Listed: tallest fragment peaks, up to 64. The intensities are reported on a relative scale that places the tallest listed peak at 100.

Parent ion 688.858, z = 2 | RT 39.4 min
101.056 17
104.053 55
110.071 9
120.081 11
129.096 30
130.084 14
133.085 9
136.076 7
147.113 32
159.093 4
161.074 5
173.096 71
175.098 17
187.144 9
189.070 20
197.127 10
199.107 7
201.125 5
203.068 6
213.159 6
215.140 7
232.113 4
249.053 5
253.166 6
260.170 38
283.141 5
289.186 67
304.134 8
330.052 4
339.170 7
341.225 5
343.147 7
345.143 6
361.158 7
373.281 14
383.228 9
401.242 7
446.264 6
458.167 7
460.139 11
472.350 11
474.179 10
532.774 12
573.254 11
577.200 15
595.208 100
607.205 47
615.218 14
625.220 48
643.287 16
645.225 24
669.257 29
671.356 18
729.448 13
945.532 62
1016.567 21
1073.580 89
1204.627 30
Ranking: {"TAMGASEEQVLLK": "99%"}
Modified residues: none
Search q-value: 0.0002
Ion assignments:
147.113  y1
373.281  y3
472.350  y4
729.448  y6
945.532  y8
1016.567  y9
1073.580  y10
1204.627  y11
304.134  b3
361.158  b4
130.084  y1-NH3
343.147  b4-H2O
345.143  int(GASE)
104.053  Imm-M

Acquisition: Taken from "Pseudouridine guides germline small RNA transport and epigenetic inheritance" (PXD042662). Sample organism: Arabidopsis thaliana. Experimental condition: extract: anti-GFP immunoprecipitation. Enzyme: trypsin. Instrument used: Orbitrap Exploris 480.